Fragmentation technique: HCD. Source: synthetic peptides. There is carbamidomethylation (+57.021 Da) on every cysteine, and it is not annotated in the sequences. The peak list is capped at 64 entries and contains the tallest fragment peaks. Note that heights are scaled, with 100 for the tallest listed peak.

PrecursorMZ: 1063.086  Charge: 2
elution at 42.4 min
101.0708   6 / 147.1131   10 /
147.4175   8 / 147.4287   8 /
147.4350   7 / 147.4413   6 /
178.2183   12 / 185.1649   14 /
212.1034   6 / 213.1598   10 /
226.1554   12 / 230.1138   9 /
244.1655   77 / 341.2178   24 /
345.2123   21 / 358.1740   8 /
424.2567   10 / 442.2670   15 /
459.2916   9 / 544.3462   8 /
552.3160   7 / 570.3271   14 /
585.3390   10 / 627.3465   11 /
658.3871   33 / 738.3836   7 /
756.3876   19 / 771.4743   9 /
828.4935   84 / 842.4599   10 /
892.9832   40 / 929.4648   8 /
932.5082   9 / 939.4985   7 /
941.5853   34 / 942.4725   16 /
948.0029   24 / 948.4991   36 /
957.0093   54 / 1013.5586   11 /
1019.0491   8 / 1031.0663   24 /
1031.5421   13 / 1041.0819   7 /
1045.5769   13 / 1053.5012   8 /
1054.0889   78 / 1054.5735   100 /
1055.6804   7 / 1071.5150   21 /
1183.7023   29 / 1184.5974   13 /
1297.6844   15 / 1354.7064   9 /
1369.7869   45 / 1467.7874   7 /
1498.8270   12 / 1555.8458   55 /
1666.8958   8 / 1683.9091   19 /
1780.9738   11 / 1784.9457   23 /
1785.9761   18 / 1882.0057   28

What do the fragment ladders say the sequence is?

Precursor m/z = 1063.086, charge = 2+, neutral mass = 2124.157 Da.

With water plus a proton (19.018) as the starting point, the y ladder from the C-terminus reads:
y1 147.1131: +128.0953 = K
y2 244.1655: +97.0524 = P
y3 345.2123: +101.0468 = T
y5 544.3462: +199.1339 = maybe A + K; order not shown
y6 658.3871: +114.0409 = N
y7 771.4743: +113.0872 = L/I
y8 828.4935: +57.0192 = G
y9 941.5853: +113.0918 = L/I
y11 1183.7023: +242.1170 = maybe E + L/I, or N + Q; order not shown
y12 1369.7869: +186.0846 = W
y13 1498.8270: +129.0401 = E
y14 1555.8458: +57.0188 = G
y15 1683.9091: +128.0633 = Q
y16 1784.9457: +101.0366 = T
From the final y ion to the whole peptide (MH+): 340.22 = a stretch that the mass alone does not identify

b series read N-terminus first; origin at a proton (1.007):
b2 213.1598: +212.1525 = maybe L/I + V; order not shown
b3 341.2178: +128.0580 = Q
b4 442.2670: +101.0492 = T
b5 570.3271: +128.0601 = Q
b6 627.3465: +57.0194 = G
b7 756.3876: +129.0411 = E
b8 942.4725: +186.0849 = W
b9 1071.5150: +129.0425 = E
b10 1184.5974: +113.0824 = L/I
b11 1297.6844: +113.0870 = L/I
b12 1354.7064: +57.0220 = G
b13 1467.7874: +113.0810 = L/I
b? 1780.9738: +313.1864 = a stretch that the mass alone does not identify
b? 1882.0057: +101.0319 = T
What is left from the last b ion to MH+ less water: 225.15 = maybe K + P; order not shown

Result: <212.1525>QTQGEWELLGLN<199.1339>TPK, incomplete where a mass is shown. Each L may be isoleucine.

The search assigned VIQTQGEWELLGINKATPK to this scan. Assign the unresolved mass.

212.1525 Da is VI, whose residues add up to 212.152.
199.1339 Da is KA, whose residues add up to 199.132.
Calculated mass 2124.158 Da; observed 2124.157 Da.

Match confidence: very high
Annotation:
1054.5735: prec-NH3++
828.4935: y8+
1054.0889: prec-H2O++
244.1655: y2+
1555.8458: y14+
957.0093: y17++
1369.7869: y12+
892.9832: y16++
948.4991: y17-NH3++
941.5853: y9+
658.3871: y6+
1183.7023: y11+
1882.0057: b17+
341.2178: b3+
948.0029: y17-H2O++
1784.9457: y16+
345.2123: y3+
1071.5150: b9+
756.3876: b7+
1683.9091: y15+
942.4725: b8+
442.2670: b4+
1297.6844: b11+
570.3271: b5+
185.1649: a2+
1184.5974: b10+
1498.8270: y13+
226.1554: y2-H2O+
627.3465: b6+
1013.5586: y18++
1780.9738: b16+
147.1131: y1+
842.4599: y15++
213.1598: b2+
424.2567: b4-H2O+
1354.7064: b12+
771.4743: y7+
230.1138: internal QT
932.5082: b17-H2O++
544.3462: y5+
358.1740: internal QTQ
1666.8958: y15-NH3+
1053.5012: b9-H2O+
552.3160: b5-H2O+
1467.7874: b13+
738.3836: b7-H2O+
212.1034: internal QT-H2O
101.0708: immonium Q